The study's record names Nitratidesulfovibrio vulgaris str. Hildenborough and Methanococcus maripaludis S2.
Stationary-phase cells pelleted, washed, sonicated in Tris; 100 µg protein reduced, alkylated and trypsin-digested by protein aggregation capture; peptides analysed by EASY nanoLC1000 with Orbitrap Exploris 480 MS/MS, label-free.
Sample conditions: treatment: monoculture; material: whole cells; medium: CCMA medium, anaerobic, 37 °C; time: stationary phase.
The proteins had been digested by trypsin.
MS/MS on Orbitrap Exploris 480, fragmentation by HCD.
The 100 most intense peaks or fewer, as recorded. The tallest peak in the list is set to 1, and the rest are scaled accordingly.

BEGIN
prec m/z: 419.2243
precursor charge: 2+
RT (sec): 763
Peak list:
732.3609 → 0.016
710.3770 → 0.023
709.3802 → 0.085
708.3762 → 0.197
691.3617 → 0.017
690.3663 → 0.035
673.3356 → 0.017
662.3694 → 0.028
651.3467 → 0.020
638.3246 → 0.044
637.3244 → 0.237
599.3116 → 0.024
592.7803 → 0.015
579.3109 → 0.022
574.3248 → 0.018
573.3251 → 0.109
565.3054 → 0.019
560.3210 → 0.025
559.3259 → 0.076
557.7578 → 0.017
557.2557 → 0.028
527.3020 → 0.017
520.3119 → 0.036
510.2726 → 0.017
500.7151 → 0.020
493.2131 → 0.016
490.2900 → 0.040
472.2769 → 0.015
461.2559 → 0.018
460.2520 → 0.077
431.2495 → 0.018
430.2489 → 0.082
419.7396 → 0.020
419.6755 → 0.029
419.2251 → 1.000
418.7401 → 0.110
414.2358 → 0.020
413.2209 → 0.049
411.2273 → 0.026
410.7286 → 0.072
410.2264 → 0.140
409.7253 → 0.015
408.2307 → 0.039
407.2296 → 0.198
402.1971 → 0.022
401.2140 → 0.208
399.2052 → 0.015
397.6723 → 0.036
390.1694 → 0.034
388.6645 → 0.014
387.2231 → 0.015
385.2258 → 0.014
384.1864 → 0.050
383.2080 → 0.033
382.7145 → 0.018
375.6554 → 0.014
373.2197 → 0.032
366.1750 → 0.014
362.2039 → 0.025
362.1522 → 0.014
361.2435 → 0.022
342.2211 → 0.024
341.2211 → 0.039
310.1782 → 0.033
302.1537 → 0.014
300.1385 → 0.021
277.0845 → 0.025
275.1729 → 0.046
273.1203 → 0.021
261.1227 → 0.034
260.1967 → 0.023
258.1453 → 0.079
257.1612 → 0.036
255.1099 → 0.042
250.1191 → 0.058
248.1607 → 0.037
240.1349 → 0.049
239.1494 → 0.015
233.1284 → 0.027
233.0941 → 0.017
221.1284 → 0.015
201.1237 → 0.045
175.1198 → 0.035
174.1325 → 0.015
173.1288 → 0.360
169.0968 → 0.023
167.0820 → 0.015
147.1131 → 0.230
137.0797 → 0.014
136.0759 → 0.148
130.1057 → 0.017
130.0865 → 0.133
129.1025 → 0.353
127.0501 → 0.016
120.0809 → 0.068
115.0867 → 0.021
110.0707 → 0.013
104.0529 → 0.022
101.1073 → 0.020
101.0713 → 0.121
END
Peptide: SIM(ox)ELTK - 0.99
Modifications: oxidation on M3 | Error: +3.2 ppm | Share of listed intensity explained: 46% | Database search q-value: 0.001 | Protein: DNA primase DnaG (dnaG, Q6LXR3) | Protein's organism: Methanococcus maripaludis | Observed mass: 836.434 Da | Order not fixed by the main ion series: S1-I2
Peak identities: 147.1131 [y1]; 248.1607 [y2]; 361.2435 [y3]; 490.2900 [y4]; 637.3244 [y5]; 201.1237 [b2]; 129.1025 [y1-H2O]; 130.0865 [y1-NH3]; 472.2769 [y4-H2O]; 573.3251 [y5-CH4SO]; 173.1288 [a2]; 387.2231 [p-CH4SO++]; 419.2251 [p++]; 390.1694 [internal-IM(ox)E]; 101.1073 [immonium K]; 104.0529 [immonium M]; 130.1057 [y1-H2O 13C]; 174.1325 [a2 13C]; 574.3248 [y5-CH4SO 13C]; 638.3246 [y5 13C]